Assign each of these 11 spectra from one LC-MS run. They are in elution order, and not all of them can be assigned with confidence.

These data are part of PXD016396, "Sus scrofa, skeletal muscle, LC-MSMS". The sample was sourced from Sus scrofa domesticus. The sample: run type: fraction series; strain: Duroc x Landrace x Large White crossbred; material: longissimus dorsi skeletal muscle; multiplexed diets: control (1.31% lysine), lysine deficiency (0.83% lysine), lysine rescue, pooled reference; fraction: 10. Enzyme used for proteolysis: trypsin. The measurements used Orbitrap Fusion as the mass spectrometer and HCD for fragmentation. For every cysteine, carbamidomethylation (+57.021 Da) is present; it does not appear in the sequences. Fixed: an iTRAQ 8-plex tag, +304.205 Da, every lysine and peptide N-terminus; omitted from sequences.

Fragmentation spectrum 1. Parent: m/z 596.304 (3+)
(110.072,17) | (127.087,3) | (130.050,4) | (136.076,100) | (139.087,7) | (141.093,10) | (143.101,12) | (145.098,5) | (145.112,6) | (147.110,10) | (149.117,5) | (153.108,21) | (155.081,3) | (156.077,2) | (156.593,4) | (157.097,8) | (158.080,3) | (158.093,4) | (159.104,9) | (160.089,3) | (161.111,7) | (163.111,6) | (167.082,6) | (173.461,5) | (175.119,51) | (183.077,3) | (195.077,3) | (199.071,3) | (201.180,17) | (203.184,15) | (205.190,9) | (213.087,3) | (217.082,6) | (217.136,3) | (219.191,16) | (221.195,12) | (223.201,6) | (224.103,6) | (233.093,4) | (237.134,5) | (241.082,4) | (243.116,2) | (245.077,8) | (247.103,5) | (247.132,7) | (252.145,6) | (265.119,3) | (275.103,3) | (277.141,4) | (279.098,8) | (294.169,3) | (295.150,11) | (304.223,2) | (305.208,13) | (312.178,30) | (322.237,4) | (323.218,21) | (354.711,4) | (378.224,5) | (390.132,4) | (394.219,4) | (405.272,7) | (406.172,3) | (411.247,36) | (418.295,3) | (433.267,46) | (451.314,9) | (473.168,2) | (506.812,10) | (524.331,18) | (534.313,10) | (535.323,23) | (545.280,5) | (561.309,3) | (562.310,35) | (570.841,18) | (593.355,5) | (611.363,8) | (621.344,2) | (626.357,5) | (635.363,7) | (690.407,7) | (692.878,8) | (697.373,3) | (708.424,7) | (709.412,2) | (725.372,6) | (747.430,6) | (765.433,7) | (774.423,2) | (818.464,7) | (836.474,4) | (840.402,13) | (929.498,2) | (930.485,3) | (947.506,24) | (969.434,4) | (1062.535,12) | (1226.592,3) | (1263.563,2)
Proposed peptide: QEYDE[Dehydrated]AGPSIVHR
Reliability: probable
Molecular formula: C71[13C]7H119N22[15N]O25 | Matched intensity: 53% | Backbone bonds with an ion: 12 of 12 | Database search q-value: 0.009 | Residues whose order the peaks leave open: none
Marked peaks:
| m/z | ion |
|---|---|
| 110.07 | immonium H |
| 127.09 | int. GP-CO |
| 136.08 | immonium Y |
| 155.08 | int. GP |
| 156.59 | y2++ |
| 158.09 | y1-NH3 |
| 175.12 | y1 |
| 183.08 | int. E[Dehydrated]A |
| 237.13 | int. VH |
| 279.10 | int. YD |
| 294.17 | y2-H2O |
| 295.15 | y2-NH3 |
| 312.18 | y2 |
| 354.71 | y6++ |
| 390.13 | int. YDE[Dehydrated] |
| 394.22 | y3-NH3 |
| 405.27 | a1 |
| 411.25 | y3 |
| 433.27 | b1 |
| 524.33 | y4 |
| 534.31 | a2 |
| 562.31 | b2 |
| 593.36 | y5-H2O |
| 611.36 | y5 |
| 690.41 | y6-H2O |
| 725.37 | b3 |
| 747.43 | y7-H2O |
| 765.43 | y7 |
| 818.46 | y8-H2O |
| 836.47 | y8 |
| 840.40 | b4 |
| 929.50 | y9-H2O |
| 930.49 | y9-NH3 |
| 947.51 | y9 |
| 1062.54 | y10 |

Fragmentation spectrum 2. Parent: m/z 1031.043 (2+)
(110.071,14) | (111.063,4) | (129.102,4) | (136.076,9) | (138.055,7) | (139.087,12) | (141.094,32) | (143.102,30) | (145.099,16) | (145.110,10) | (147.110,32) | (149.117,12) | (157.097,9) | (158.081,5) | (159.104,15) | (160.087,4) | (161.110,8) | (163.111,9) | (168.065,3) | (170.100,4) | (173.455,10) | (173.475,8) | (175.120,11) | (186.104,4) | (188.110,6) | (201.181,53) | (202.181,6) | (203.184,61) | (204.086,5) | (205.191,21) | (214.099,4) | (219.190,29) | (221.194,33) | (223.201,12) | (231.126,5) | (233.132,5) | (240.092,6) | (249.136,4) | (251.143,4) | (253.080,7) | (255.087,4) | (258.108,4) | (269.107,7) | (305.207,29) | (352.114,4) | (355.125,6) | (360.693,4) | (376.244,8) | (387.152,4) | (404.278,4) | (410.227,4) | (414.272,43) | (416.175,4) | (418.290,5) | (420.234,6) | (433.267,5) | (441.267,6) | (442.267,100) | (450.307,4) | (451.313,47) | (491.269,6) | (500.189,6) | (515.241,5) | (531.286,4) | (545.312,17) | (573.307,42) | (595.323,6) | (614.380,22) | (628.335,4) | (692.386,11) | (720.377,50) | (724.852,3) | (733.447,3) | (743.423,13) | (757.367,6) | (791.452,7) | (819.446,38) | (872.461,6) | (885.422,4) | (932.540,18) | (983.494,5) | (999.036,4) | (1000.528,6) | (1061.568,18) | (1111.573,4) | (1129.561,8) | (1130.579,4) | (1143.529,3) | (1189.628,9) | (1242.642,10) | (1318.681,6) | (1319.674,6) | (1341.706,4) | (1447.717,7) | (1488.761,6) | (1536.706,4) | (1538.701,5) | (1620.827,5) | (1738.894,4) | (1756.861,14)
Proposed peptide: HMFVLEQEEYK
Reliability: confident
Molecular formula: C80[13C]14H145N21[15N]2O26S | Matched intensity: 44% | Backbone bonds with an ion: 10 of 10 | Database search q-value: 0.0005 | Residues whose order the peaks leave open: none
Marked peaks:
| m/z | ion |
|---|---|
| 110.07 | immonium H |
| 136.08 | immonium Y |
| 258.11 | int. EQ |
| 387.15 | int. EQE |
| 414.27 | a1 |
| 442.27 | b1 |
| 451.31 | y1 |
| 491.27 | int. MFVL |
| 531.29 | b6++ |
| 545.31 | a2 |
| 573.31 | b2 |
| 595.32 | b7++ |
| 614.38 | y2 |
| 692.39 | a3 |
| 720.38 | b3 |
| 743.42 | y3 |
| 791.45 | a4 |
| 819.45 | b4 |
| 872.46 | y4 |
| 932.54 | b5 |
| 983.49 | y5-NH3 |
| 1000.53 | y5 |
| 1061.57 | b6 |
| 1111.57 | y6-H2O |
| 1129.56 | y6 |
| 1189.63 | b7 |
| 1242.64 | y7 |
| 1318.68 | b8 |
| 1319.67 | b8 iso1 |
| 1341.71 | y8 |
| 1447.72 | b9 |
| 1488.76 | y9 |

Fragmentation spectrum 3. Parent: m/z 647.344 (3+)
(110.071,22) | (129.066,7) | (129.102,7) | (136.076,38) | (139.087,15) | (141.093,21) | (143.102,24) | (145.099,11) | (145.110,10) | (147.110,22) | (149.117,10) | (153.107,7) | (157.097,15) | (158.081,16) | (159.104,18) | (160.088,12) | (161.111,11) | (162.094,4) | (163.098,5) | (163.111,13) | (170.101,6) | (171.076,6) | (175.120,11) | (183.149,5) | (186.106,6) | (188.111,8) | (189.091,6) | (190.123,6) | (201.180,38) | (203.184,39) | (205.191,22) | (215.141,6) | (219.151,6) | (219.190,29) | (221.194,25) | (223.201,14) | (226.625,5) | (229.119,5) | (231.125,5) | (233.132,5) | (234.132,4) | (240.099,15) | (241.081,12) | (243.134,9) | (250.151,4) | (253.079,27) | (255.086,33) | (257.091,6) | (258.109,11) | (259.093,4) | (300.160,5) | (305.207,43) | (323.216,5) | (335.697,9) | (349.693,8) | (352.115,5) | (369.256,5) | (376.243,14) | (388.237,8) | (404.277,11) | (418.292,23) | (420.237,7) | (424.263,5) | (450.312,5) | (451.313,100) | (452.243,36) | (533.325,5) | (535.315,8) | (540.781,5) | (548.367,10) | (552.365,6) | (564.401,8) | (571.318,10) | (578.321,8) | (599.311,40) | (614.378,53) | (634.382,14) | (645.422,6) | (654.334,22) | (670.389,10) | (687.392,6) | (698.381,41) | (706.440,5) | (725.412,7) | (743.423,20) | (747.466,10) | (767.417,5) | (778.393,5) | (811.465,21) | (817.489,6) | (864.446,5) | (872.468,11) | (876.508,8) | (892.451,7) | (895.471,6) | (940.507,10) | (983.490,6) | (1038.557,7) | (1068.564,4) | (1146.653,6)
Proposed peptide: M[Oxidation]FVLEQEEYK
Reliability: confident
Molecular formula: C74[13C]14H138N18[15N]2O26S | Matched intensity: 33% | Backbone bonds with an ion: 9 of 9 | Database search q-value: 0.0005 | Residues whose order the peaks leave open: none
Marked peaks:
| m/z | ion |
|---|---|
| 136.08 | immonium Y |
| 451.31 | y1 |
| 452.24 | b1 |
| 535.32 | b2-CH4SO |
| 571.32 | a2 |
| 599.31 | b2 |
| 614.38 | y2 |
| 634.38 | b3-CH4SO |
| 670.39 | a3 |
| 698.38 | b3 |
| 725.41 | y3-H2O |
| 743.42 | y3 |
| 747.47 | b4-CH4SO |
| 811.47 | b4 |
| 872.47 | y4 |
| 876.51 | b5-CH4SO |
| 940.51 | b5 |
| 983.49 | y5-NH3 |
| 1068.56 | b6 |

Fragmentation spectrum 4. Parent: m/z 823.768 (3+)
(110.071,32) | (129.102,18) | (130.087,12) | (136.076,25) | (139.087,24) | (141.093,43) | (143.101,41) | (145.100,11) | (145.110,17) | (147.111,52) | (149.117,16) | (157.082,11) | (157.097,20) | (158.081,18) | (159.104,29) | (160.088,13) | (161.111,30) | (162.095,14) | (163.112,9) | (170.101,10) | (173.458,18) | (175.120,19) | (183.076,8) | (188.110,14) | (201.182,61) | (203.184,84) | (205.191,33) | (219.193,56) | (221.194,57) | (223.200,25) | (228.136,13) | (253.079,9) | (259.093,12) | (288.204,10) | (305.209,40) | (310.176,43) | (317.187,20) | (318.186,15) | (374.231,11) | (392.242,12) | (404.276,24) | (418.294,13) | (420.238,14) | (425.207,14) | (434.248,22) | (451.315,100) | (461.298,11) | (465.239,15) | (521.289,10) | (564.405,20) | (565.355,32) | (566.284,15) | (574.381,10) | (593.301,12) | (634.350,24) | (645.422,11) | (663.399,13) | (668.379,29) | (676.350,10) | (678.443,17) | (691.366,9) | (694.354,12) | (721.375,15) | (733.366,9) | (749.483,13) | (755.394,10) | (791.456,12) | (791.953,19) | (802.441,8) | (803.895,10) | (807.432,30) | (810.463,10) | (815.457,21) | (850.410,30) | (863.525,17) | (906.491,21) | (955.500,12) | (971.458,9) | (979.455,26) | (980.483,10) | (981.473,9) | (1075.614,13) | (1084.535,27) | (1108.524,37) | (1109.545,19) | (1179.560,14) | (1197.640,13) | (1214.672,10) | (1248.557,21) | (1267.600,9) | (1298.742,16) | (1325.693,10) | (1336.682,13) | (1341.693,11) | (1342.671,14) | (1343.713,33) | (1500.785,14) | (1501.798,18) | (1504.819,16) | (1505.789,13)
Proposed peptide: SGGQSEEEASINLNAINK
Reliability: confident
Molecular formula: C89[13C]14H173N29[15N]2O38 | Matched intensity: 18% | Backbone bonds with an ion: 12 of 17 | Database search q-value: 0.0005 | Residues whose order the peaks leave open: G2-Q4, S10-L13
Marked peaks:
| m/z | ion |
|---|---|
| 392.24 | b1 |
| 451.32 | y1 |
| 565.36 | y2 |
| 634.35 | b4 |
| 678.44 | y3 |
| 721.38 | b5 |
| 749.48 | y4 |
| 810.46 | y12++ |
| 850.41 | b6 |
| 863.53 | y5 |
| 979.46 | b7 |
| 1108.52 | b8 |
| 1179.56 | b9 |
| 1248.56 | b10-H2O |

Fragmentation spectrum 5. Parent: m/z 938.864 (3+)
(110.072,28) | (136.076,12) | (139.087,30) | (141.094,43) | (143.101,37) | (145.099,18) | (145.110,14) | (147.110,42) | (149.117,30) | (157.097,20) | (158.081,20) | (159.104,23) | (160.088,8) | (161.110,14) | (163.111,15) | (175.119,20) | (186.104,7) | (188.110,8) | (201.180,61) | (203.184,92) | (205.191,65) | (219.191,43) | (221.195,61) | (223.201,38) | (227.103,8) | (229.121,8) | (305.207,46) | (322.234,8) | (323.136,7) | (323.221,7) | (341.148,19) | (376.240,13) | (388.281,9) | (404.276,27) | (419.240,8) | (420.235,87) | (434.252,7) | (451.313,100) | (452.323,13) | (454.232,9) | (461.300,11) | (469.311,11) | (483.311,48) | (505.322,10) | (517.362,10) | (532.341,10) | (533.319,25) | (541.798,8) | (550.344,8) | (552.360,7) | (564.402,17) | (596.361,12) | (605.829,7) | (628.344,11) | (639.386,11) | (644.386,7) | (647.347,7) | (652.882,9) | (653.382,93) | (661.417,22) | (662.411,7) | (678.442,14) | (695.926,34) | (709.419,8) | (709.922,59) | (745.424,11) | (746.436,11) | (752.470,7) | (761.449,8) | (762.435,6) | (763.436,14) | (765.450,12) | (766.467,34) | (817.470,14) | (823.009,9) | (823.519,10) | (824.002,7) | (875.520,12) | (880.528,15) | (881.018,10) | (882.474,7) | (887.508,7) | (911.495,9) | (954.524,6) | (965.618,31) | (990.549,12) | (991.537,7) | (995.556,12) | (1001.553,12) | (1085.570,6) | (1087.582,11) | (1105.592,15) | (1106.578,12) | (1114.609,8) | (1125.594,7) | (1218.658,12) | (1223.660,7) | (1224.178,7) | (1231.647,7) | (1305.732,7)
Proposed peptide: DLKPENILLDDNM[Oxidation]NIK with an M+1 precursor
Reliability: probable
Molecular formula: C102[13C]21H209N30[15N]3O38S | Matched intensity: 32% | Backbone bonds with an ion: 12 of 15 | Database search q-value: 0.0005 | Residues whose order the peaks leave open: P4-E5, D11-M13
Marked peaks:
| m/z | ion |
|---|---|
| 420.24 | b1 |
| 451.31 | y1 |
| 483.31 | b3++ |
| 505.32 | a2 |
| 533.32 | b2 |
| 564.40 | y2 |
| 596.36 | b5++ |
| 644.39 | b6-H2O++ |
| 653.38 | b6++ |
| 661.42 | y3-NH3 |
| 678.44 | y3 |
| 709.92 | b7++ |
| 766.47 | b8++ |
| 823.01 | b9++ |
| 875.52 | y5-CH4SO |
| 880.53 | b10++ |
| 965.62 | b3 |
| 990.55 | y6-CH4SO |
| 1125.59 | b14++ |
| 1218.66 | y8-CH4SO |

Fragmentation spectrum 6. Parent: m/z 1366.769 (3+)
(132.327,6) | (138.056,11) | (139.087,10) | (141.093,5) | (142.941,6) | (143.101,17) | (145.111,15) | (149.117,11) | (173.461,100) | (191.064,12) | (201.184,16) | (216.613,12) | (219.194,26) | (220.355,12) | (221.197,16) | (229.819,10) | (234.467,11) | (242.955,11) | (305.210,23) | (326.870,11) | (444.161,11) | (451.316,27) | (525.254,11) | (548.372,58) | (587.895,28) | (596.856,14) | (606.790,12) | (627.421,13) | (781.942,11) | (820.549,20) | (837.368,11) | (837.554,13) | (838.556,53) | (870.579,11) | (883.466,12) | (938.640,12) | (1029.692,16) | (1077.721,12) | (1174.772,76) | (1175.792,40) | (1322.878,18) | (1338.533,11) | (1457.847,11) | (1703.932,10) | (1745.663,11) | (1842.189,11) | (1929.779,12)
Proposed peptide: TKPPCPICPGCEVAGPSVFIFPPKPK with an M+1 precursor
Reliability: probable
Molecular formula: C160[13C]28H302N44[15N]4O46S3 | Matched intensity: 36% | Backbone bonds with an ion: 7 of 25 | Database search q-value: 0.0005 | Residues whose order the peaks leave open: T1-K2, P3-C5, P6-C8, P9-F21, P23-K24
Marked peaks:
| m/z | ion |
|---|---|
| 305.21 | cleaved tag |
| 451.32 | y1 |
| 548.37 | y2 |
| 587.90 | y5++ |
| 596.86 | b5++ |
| 781.94 | b8++ |
| 820.55 | b2-H2O |
| 838.56 | b2 |
| 1077.72 | y4 |
| 1174.77 | y5 |

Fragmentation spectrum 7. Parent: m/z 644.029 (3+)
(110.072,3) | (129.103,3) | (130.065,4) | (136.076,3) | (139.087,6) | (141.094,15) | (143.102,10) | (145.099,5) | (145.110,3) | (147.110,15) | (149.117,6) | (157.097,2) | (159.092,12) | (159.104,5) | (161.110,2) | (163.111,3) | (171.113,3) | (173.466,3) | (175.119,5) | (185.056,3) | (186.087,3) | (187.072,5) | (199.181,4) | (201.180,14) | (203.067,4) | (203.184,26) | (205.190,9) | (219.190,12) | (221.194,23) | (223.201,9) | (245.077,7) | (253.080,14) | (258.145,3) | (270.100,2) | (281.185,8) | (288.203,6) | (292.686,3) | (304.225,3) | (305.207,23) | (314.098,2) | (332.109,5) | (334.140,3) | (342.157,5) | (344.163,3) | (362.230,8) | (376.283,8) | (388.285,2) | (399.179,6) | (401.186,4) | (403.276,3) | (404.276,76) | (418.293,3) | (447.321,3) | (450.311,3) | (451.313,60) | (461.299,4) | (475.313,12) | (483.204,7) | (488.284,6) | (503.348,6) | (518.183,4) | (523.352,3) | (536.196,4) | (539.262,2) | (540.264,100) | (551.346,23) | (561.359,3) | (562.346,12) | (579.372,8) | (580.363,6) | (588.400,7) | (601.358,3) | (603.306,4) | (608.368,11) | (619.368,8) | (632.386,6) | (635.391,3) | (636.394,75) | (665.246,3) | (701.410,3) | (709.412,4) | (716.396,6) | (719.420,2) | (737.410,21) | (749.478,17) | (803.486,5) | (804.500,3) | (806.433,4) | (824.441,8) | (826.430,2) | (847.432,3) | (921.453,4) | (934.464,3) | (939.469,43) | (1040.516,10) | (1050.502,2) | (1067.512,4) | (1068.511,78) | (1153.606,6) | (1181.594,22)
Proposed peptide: VFGESDELIGQK
Reliability: confident
Molecular formula: C72[13C]14H140N20[15N]2O27 | Matched intensity: 51% | Backbone bonds with an ion: 11 of 11 | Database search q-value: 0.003 | Residues whose order the peaks leave open: none
Marked peaks:
| m/z | ion |
|---|---|
| 171.11 | int. IG |
| 185.06 | int. SD-H2O |
| 186.09 | int. GQ |
| 187.07 | int. GE |
| 203.07 | int. SD |
| 245.08 | int. DE |
| 314.10 | int. ESD-H2O |
| 332.11 | int. ESD |
| 334.14 | int. FGE |
| 376.28 | a1 |
| 404.28 | b1 |
| 451.31 | y1 |
| 523.35 | a2 |
| 551.35 | b2 |
| 561.36 | y2-H2O |
| 562.35 | y2-NH3 |
| 579.37 | y2 |
| 608.37 | b3 |
| 619.37 | y3-NH3 |
| 636.39 | y3 |
| 709.41 | a4 |
| 737.41 | b4 |
| 749.48 | y4 |
| 806.43 | b5-H2O |
| 824.44 | b5 |
| 921.45 | b6-H2O |
| 939.47 | b6 |
| 1040.52 | a7 |
| 1050.50 | b7-H2O |
| 1068.51 | b7 |
| 1181.59 | b8 |

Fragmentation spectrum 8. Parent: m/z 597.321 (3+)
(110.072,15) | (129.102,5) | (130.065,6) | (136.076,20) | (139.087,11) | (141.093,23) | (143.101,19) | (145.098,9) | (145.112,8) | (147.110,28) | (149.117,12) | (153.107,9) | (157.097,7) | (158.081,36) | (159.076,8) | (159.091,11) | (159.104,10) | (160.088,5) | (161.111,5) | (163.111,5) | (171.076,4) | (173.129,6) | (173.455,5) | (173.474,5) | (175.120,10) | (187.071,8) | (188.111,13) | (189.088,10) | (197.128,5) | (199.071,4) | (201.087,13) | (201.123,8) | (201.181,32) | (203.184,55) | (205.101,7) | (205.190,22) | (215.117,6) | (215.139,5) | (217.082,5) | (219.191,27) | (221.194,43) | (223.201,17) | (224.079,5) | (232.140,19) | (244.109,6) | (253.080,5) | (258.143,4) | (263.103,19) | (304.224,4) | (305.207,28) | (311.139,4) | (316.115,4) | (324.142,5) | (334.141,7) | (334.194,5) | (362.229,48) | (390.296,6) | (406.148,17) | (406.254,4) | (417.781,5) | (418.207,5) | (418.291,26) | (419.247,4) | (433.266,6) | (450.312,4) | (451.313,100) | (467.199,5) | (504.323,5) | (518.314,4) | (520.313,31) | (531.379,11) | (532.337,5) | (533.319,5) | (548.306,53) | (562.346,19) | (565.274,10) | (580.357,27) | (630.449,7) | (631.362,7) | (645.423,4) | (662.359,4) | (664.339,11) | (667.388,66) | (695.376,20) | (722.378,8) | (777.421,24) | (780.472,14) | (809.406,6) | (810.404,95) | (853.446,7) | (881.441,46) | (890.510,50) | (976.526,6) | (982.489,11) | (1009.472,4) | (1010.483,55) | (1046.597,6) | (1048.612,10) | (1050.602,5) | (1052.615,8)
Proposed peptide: GWFDAELSEK
Reliability: confident
Molecular formula: C68[13C]14H124N18[15N]2O24 | Matched intensity: 39% | Backbone bonds with an ion: 9 of 9 | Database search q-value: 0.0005 | Residues whose order the peaks leave open: none
Marked peaks:
| m/z | ion |
|---|---|
| 159.09 | immonium W |
| 334.19 | y3++ |
| 362.23 | b1 |
| 451.31 | y1 |
| 520.31 | a2 |
| 548.31 | b2 |
| 562.35 | y2-H2O |
| 580.36 | y2 |
| 667.39 | y3 |
| 695.38 | b3 |
| 780.47 | y4 |
| 810.40 | b4 |
| 853.45 | a5 |
| 881.44 | b5 |
| 982.49 | a6 |
| 1010.48 | b6 |

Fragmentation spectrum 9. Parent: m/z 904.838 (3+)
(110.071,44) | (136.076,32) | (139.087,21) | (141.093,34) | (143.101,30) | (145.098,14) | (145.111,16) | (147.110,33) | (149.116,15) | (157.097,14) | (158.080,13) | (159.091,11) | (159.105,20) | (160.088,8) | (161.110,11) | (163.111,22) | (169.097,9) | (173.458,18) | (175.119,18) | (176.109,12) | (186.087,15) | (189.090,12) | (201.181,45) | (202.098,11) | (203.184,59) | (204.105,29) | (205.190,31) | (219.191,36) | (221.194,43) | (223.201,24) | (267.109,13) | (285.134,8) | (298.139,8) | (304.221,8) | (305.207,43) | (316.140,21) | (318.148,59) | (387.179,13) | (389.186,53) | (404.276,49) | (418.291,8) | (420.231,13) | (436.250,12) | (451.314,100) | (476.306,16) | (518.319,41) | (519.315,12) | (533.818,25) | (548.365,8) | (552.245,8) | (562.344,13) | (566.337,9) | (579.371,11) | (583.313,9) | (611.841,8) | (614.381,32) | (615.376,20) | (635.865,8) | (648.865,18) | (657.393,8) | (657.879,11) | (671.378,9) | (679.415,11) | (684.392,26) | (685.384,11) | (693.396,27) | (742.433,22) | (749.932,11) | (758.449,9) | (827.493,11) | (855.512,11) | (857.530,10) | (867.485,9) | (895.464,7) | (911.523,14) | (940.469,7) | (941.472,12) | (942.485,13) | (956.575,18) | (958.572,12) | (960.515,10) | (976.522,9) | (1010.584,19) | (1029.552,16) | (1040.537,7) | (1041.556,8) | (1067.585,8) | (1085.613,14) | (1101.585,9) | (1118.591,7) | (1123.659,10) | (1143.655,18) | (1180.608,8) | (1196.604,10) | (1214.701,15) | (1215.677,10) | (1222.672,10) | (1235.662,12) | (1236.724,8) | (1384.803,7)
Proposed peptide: no confident match

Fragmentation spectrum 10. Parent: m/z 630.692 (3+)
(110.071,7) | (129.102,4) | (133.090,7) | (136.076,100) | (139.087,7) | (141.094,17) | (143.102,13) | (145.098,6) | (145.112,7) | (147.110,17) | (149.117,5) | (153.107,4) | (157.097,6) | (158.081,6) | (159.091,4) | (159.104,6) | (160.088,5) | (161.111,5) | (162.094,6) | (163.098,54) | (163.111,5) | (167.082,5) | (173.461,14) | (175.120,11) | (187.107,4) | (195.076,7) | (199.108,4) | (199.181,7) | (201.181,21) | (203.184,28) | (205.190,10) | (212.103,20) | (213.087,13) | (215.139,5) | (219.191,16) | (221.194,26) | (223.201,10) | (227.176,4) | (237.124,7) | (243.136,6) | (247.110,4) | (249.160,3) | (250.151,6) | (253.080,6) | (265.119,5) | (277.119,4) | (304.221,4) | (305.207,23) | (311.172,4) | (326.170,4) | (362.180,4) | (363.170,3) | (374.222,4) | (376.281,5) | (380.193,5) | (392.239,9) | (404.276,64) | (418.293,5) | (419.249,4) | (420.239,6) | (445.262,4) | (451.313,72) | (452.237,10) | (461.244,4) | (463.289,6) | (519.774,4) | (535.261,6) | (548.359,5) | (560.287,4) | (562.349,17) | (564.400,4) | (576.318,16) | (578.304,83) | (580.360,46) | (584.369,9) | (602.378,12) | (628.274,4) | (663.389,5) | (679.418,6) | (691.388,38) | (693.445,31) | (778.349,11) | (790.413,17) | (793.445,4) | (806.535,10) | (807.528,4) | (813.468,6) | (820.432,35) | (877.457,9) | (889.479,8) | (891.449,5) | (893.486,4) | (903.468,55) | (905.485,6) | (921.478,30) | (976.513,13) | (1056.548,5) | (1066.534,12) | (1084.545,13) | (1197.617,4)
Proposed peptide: SADIETYLLEK
Reliability: confident
Molecular formula: C71[13C]14H140N18[15N]2O27 | Matched intensity: 45% | Backbone bonds with an ion: 10 of 10 | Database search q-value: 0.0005 | Residues whose order the peaks leave open: none
Marked peaks:
| m/z | ion |
|---|---|
| 136.08 | immonium Y |
| 199.18 | int. LL-CO |
| 227.18 | int. LL |
| 237.12 | int. TY-CO |
| 265.12 | int. TY |
| 392.24 | b1 |
| 451.31 | y1 |
| 463.29 | b2 |
| 560.29 | b3-H2O |
| 562.35 | y2-H2O |
| 578.30 | b3 |
| 580.36 | y2 |
| 691.39 | b4 |
| 693.45 | y3 |
| 806.54 | y4 |
| 820.43 | b5 |
| 893.49 | a6 |
| 903.47 | b6-H2O |
| 921.48 | b6 |
| 1056.55 | a7 |
| 1066.53 | b7-H2O |
| 1084.55 | b7 |
| 1197.62 | b8 |

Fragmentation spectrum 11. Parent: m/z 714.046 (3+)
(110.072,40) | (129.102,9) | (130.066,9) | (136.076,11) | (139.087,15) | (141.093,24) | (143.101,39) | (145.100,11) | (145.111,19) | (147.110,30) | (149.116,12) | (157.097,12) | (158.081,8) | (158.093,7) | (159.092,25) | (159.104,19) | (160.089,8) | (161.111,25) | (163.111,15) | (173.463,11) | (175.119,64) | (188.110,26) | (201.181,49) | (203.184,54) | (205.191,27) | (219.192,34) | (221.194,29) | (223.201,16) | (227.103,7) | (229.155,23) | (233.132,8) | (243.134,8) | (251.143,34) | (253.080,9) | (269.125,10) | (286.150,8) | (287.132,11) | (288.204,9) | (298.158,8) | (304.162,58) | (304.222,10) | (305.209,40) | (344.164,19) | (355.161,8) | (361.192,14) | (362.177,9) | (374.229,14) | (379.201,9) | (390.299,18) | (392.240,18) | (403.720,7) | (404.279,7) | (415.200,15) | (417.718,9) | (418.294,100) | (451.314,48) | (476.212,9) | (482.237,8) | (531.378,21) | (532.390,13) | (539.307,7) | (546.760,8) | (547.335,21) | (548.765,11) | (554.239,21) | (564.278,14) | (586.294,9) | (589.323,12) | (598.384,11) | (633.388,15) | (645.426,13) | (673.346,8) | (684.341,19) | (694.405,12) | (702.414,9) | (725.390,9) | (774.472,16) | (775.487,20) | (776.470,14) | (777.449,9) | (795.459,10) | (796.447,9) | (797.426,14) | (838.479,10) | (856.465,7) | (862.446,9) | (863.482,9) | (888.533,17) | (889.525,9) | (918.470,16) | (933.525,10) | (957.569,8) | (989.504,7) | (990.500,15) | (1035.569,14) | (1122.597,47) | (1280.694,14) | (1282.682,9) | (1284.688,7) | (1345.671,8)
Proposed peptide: IEFTPEQIEEFK with a sodium ion in place of a proton (+21.982 Da); the site is not settled
Reliability: possible
Marked peaks:
| m/z | ion |
|---|---|
| 305.21 | cleaved tag |
| 390.30 | a1 |
| 418.29 | b1 |
| 451.31 | y1 |
| 547.34 | b2 |
| 598.38 | y2 |
| 673.35 | y8++ |
| 694.41 | b3 |
| 777.45 | b4-H2O |
| 795.46 | b4 |
| 856.47 | y4 |
| 1345.67 | y8 |